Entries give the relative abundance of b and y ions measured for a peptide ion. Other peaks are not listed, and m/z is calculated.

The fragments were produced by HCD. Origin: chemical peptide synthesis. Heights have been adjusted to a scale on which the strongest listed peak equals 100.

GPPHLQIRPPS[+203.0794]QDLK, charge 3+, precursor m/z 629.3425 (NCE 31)
147.113 57 y1+
155.081 69 b2+
260.197 100 y2+
389.193 19 b4+
450.264 8 b8++
502.277 24 b5+
503.282 7 y4+
743.420 8 b7+
749.417 9 y11++
813.915 9 b13++
817.947 20 y12++
866.473 95 y13++
899.521 7 b8+

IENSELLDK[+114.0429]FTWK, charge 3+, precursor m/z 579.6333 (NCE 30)
147.113 29 y1+
243.134 66 b2+
333.192 34 y2+
357.177 9 b3+
412.227 6 y5++
434.240 37 y3+
444.209 26 b4+
469.740 11 y6++
526.282 17 y7++
573.251 29 b5+
581.308 49 y4+
582.824 11 y8++
647.346 5 y9++
686.336 18 b6+
690.862 26 y10++
747.883 28 y11++
795.894 2 b12++
799.420 2 b7+
812.404 27 y12++
823.446 36 y5+
914.447 4 b8+
938.473 100 y6+
1051.557 62 y7+
1164.641 30 y8+
1293.684 6 y9+
1380.716 6 y10+

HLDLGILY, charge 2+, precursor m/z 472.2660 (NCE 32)
182.081 70 y1+
251.150 24 b2+
295.165 27 y2+
366.177 16 b3+
479.261 12 b4+
536.283 100 b5+
649.367 95 b6+
762.451 15 b7+

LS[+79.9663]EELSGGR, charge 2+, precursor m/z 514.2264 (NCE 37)
175.119 16 y1+
232.140 4 y2+
281.090 5 b2+
289.162 26 y3+
376.194 100 y4+
489.278 90 y5+
618.321 60 y6+
747.363 27 y7+
914.362 3 y8+

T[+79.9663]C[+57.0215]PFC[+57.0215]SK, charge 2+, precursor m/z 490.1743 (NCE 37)
147.113 21 y1+
234.145 28 y2+
319.652 15 y5++
394.175 73 y3+
399.667 5 y6++
541.244 70 y4+
638.297 100 y5+
798.327 14 y6+

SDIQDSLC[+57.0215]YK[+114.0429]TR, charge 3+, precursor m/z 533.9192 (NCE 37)
175.119 36 y1+
203.066 35 b2+
276.167 37 y2+
316.150 10 b3+
421.203 9 y5++
444.209 11 b4+
518.305 56 y3+
681.368 100 y4+
841.398 98 y5+
954.483 19 y6+
1041.515 28 y7+
1156.542 28 y8+
1284.600 5 y9+

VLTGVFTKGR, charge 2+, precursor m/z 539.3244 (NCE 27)
175.119 2 y1+
213.160 40 b2+
232.140 4 y2+
304.679 2 y5++
314.207 8 b3+
354.214 3 y6++
360.235 4 y3+
371.229 6 b4+
382.724 10 y7++
433.248 100 y8++
461.283 11 y4+
470.297 5 b5+
489.790 36 y9++
608.352 39 y5+
617.366 2 b6+
707.420 9 y6+
764.441 30 y7+
865.489 84 y8+
978.573 3 y9+

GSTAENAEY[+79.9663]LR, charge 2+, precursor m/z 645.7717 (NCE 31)
145.061 3 b2+
175.119 16 y1+
246.108 8 b3+
288.203 13 y2+
317.146 8 b4+
423.181 2 y6++
446.188 4 b5+
487.703 2 y7++
523.221 3 y8++
531.233 32 y3+
560.231 4 b6+
573.745 1 y9++
631.268 3 b7+
660.275 56 y4+
731.312 72 y5+
845.355 100 y6+
974.398 41 y7+
1045.435 34 y8+
1146.483 4 y9+